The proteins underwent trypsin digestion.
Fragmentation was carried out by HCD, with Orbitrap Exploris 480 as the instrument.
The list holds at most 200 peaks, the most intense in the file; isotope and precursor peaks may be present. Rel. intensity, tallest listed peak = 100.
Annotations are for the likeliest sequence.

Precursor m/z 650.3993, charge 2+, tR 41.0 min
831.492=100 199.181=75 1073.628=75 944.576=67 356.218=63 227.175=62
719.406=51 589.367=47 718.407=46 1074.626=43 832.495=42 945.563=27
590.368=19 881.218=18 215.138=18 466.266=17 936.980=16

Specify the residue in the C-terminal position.
It is arginine (R).

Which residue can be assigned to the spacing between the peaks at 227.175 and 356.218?
Between the peaks lies a gap of 129.043, matching glutamate (E), for which the residue mass is 129.043.

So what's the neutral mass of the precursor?
Take the m/z, subtract 1.00728, multiply what remains by 2, and you get 1298.784 Da.

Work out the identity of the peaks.
y5+ at 589.367, y6+ +E at 718.407, y7+ +I at 831.492, y8+ +L at 944.576, y9+ +E at 1073.628, b2+ +LL at 227.175, b3+ +E at 356.218, a2+ at 199.181, TI internal at 215.138, y5+ isotope at 590.368, y7+ isotope at 832.495, y9+ isotope at 1074.626

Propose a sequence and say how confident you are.
LLELIESTILR
Reliability: very strong

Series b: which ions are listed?
b2 and b3.

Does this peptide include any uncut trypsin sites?
None were missed.

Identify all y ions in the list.
y5, y6, y7, y8 and y9.